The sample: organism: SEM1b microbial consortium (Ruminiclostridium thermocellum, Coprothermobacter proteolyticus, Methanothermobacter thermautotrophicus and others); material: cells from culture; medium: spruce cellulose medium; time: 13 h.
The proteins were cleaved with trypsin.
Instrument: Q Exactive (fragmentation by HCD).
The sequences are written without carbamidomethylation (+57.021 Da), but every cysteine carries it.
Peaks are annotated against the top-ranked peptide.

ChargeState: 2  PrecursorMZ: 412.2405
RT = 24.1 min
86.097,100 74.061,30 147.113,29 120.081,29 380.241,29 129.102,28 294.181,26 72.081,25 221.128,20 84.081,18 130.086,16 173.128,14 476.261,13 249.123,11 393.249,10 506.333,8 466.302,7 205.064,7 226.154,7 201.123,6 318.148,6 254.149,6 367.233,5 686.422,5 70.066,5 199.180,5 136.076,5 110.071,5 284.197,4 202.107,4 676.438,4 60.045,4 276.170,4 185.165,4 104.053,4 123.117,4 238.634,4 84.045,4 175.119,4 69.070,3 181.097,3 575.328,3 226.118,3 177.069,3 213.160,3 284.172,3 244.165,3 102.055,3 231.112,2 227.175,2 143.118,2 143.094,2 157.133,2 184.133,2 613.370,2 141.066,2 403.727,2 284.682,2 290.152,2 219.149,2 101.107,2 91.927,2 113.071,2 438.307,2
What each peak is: y1 (147.11), y2 (294.18), y3 (393.25), y4 (506.33), y6 (676.44), b2 (205.06), b3 (318.15), y1-H2O (129.10), y1-NH3 (130.09), y2-H2O (276.17), b2-CH4SO (141.07), b3-CH4SO (254.15), b4-CH4SO (367.23), b5-CH4SO (466.30), b6-CH4SO (613.37), a2 (177.07), a3 (290.15), parent-CH4SO++ (380.24), parent-NH3++ (403.73), int(LV-CO) (185.17), int(LL-CO) (199.18), int(LV) (213.16), int(LL) (227.18), int(GLL) (284.20), Imm-V (72.08), Imm-K-NH3 (84.08), Imm-L/I (86.10), Imm-K (101.11), Imm-M (104.05), Imm-F (120.08)
Peptide candidates: {"M[Oxidation]GLLVFK": 0.99}
Modifications: oxidation on M1
Chemical formula: C39H66N8O9S
Intensity explained: 68%
Cleavages seen: 6 of 6
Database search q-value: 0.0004
From protein: Amine oxidase (Cthe_2149, A3DHC3)
Protein positions: 114-120
Organism: Acetivibrio thermocellus
Measured neutral mass: 822.466 Da